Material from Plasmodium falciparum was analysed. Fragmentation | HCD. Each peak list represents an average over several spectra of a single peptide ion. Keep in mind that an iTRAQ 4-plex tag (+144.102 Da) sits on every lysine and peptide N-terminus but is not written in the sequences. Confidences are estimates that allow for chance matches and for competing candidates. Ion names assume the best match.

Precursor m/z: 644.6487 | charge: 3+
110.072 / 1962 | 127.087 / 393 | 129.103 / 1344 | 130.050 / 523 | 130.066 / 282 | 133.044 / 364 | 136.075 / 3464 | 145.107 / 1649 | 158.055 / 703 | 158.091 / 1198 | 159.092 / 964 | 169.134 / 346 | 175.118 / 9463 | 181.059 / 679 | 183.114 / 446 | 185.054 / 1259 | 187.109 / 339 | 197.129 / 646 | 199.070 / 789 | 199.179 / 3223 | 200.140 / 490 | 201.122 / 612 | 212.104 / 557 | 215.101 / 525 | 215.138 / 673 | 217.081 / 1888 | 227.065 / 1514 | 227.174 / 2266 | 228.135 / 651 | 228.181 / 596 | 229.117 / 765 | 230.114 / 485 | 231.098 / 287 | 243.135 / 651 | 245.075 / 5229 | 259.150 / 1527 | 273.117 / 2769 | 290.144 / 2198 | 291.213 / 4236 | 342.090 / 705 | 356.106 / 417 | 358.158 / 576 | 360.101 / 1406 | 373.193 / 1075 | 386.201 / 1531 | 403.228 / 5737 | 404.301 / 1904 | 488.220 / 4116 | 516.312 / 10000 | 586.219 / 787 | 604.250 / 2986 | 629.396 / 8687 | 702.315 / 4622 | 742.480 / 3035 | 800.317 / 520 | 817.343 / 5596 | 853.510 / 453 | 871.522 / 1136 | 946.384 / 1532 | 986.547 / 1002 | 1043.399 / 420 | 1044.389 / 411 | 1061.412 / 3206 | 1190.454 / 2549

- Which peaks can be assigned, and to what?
  145.107: cleaved tag; 158.091: y1-17; 175.118: y1; 187.109: internal DV-28; 199.179: internal LL-28; 201.122: internal ID-28; 215.101: internal DV; 215.138: internal EL-28; 217.081: internal DE-28; 227.065: internal DE-18; 227.174: internal LL; 228.181: internal LL 13C; 229.117: internal ID; 243.135: internal EL; 245.075: internal DE; 259.150: b1; 273.117: y2-17; 290.144: y2; 342.090: internal DED-18; 358.158: internal DEL; 360.101: internal DED; 373.193: b2; 386.201: y3-17; 403.228: y3; 488.220: b3; 516.312: y4; 586.219: b4-17; 629.396: y5; 702.315: b5; 742.480: y6; 800.317: b6-17; 817.343: b6; 853.510: y7-18; 871.522: y7; 946.384: b7; 986.547: y8; 1043.399: b8-18; 1044.389: b8-17; 1061.412: b8; 1190.454: b9

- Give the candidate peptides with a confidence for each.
  NNDDVDEDELLIIDR (0.99)

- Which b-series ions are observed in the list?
  b1, b2, b3, b5, b6, b7, b8 and b9.